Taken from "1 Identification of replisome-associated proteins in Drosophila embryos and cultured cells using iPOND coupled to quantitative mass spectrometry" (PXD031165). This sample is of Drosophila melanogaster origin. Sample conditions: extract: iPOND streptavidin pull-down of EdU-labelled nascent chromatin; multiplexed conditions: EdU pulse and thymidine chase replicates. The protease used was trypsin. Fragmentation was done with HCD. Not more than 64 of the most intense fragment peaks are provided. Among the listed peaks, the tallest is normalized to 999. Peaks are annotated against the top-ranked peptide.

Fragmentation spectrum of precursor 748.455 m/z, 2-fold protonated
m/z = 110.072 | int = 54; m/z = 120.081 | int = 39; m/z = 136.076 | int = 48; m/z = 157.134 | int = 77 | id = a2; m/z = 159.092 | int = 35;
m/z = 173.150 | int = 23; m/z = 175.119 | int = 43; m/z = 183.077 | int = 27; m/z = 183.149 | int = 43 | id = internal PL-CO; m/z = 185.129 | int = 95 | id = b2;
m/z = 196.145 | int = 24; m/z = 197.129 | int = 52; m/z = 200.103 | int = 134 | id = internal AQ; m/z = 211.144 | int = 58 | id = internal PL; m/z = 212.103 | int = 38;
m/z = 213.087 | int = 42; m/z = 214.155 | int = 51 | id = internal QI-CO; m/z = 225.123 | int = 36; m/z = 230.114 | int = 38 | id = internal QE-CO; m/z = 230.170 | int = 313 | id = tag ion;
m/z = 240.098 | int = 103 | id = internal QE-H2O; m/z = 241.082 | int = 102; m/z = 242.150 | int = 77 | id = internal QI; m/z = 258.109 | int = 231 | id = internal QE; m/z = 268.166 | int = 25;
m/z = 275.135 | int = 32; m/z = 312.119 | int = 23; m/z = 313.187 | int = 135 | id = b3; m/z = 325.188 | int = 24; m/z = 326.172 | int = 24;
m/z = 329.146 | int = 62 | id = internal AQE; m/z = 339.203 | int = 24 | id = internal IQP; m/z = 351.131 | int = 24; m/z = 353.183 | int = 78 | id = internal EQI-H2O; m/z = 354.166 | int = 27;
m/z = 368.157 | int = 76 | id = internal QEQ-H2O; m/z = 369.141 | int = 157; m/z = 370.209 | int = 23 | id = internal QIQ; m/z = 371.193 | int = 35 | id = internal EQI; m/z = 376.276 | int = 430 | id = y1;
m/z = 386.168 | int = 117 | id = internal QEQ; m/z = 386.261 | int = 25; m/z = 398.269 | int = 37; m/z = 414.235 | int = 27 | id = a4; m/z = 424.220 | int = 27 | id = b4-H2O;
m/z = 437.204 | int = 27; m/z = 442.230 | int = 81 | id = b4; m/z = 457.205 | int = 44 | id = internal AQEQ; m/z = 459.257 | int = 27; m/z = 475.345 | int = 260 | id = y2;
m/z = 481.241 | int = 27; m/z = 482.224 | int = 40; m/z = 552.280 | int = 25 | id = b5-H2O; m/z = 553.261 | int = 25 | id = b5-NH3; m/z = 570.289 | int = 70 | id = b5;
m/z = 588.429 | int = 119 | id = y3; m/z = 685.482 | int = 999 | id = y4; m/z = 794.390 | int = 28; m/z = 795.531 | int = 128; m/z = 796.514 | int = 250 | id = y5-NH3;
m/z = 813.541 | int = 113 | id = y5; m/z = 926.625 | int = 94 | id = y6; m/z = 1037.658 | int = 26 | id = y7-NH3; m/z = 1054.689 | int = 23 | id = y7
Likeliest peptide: LAQEQIQPLVK[TMT6plex]
Reliability: very strong, 99%
Theoretical neutral mass: 1494.8973 Da | Measured neutral mass: 1494.895 Da | Order not fixed by the main ion series: L1-A2